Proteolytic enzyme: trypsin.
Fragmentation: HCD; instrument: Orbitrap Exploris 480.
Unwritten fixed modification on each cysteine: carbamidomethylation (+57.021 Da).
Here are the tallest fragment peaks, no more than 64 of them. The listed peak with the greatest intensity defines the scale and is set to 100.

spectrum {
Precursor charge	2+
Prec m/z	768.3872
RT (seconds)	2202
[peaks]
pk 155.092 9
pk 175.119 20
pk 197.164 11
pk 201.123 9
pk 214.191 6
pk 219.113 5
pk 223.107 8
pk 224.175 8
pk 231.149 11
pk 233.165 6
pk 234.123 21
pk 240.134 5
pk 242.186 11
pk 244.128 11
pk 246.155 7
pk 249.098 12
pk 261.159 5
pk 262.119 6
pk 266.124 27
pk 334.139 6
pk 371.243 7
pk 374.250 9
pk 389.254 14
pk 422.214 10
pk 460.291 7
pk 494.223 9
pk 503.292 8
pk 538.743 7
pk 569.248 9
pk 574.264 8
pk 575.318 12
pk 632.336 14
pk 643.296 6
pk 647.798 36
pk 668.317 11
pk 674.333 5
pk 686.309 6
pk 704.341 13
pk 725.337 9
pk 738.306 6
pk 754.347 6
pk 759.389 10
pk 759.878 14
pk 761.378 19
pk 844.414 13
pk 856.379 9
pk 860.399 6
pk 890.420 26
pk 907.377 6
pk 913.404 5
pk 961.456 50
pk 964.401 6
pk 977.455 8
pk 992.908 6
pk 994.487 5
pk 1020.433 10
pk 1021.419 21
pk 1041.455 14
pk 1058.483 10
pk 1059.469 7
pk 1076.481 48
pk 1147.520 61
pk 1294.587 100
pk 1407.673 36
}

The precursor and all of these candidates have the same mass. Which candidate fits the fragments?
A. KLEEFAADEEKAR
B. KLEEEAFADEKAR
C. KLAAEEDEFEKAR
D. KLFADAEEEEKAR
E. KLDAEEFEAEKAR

KLFADAEEEEKAR, candidate D. b and y ions matched: 10 for A, 9 for B, 9 for C, 20 for D and 9 for E.

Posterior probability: 0.99
Peak identities:
| m/z | ion |
|---|---|
| 175.119 | y1 |
| 246.155 | y2 |
| 374.250 | y3 |
| 503.292 | y4 |
| 632.336 | y5 |
| 761.378 | y6 |
| 890.420 | y7 |
| 961.456 | y8 |
| 1076.481 | y9 |
| 538.743 | y9(2+) |
| 1147.520 | y10 |
| 574.264 | y10(2+) |
| 1294.587 | y11 |
| 647.798 | y11(2+) |
| 1407.673 | y12 |
| 704.341 | y12(2+) |
| 242.186 | b2 |
| 389.254 | b3 |
| 460.291 | b4 |
| 575.318 | b5 |
| 224.175 | b2-H2O |
| 371.243 | b3-H2O |
| 214.191 | a2 |
| 759.878 | p-NH3(2+) |
| 219.113 | internal-FA |
| 233.165 | internal-LF-CO |
| 261.159 | internal-LF |
| 334.139 | internal-FAD |